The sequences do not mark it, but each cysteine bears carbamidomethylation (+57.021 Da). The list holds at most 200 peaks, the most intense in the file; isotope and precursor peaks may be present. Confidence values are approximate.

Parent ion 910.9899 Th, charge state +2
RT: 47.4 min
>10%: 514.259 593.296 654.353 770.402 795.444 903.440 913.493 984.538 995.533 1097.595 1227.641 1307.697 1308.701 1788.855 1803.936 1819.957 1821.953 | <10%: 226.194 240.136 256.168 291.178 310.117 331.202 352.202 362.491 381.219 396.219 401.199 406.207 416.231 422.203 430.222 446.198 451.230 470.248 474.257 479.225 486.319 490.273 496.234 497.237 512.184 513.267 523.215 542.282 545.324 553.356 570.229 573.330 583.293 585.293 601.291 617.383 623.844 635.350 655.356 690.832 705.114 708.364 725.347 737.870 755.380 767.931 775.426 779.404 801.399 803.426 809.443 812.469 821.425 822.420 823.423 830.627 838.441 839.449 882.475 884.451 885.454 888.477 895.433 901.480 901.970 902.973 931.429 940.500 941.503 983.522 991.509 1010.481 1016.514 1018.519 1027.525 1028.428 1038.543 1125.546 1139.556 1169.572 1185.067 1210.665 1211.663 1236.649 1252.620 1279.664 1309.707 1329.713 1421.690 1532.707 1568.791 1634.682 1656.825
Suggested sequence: ALAGSNPNLTSPLSFGFK - 0.65
Measured neutral mass: 1819.965 Da
What each peak is: 256.168 [b3], 514.259 [b6], 585.293 [y5], 593.296 [b7-H2O], 654.353 [y12++], 725.347 [b8], 795.444 [y7], 821.425 [b9-NH3], 838.441 [b9], 839.449 [b9 13C], 882.475 [y8], 901.970 [precursor-H2O++], 983.522 [y9], 1210.665 [y11], 1211.663 [y11 13C], 1236.649 [b13], 1307.697 [y12], 1308.701 [y12 13C], 1309.707 [y12 13C2], 1656.825 [b17-H2O]

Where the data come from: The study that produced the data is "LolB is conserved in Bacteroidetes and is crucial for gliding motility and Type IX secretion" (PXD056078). Organism: Flavobacterium johnsoniae. Digestion was done with trypsin. The measurements were made on timsTOF Pro.